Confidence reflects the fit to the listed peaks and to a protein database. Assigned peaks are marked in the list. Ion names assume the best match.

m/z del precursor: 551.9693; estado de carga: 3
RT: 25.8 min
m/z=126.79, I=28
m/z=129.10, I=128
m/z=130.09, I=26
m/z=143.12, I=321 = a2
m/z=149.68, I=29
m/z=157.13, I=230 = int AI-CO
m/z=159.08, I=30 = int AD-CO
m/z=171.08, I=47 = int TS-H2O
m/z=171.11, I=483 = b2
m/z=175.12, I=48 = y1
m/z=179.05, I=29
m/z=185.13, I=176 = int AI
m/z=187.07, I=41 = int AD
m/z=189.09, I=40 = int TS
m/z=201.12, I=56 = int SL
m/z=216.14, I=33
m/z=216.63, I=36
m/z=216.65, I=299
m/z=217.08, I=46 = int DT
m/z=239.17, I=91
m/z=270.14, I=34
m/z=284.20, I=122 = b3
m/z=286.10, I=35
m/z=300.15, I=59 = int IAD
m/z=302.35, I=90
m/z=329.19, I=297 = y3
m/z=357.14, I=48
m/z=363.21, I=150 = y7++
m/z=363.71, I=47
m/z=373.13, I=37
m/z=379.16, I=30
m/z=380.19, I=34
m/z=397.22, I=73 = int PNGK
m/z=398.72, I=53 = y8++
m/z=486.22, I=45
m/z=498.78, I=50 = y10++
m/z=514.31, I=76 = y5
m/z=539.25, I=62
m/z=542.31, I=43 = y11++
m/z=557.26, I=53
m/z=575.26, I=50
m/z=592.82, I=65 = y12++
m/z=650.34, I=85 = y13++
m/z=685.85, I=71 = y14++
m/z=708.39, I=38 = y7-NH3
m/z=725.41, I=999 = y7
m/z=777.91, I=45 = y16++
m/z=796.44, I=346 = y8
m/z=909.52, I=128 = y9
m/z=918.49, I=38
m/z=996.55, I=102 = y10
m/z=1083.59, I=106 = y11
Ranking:
1) VAIADTSSLAPNGKPGR (confident, 99%)
Modified residues: none
Share of listed intensity explained: 77%
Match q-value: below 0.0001
Observed mass: 1652.886 Da

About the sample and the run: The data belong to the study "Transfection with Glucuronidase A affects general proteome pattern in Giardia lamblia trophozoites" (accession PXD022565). Organism(s): Giardia duodenalis assemblage B. For digestion, trypsin was used. The instrument was Q Exactive HF, and the fragmentation method was HCD.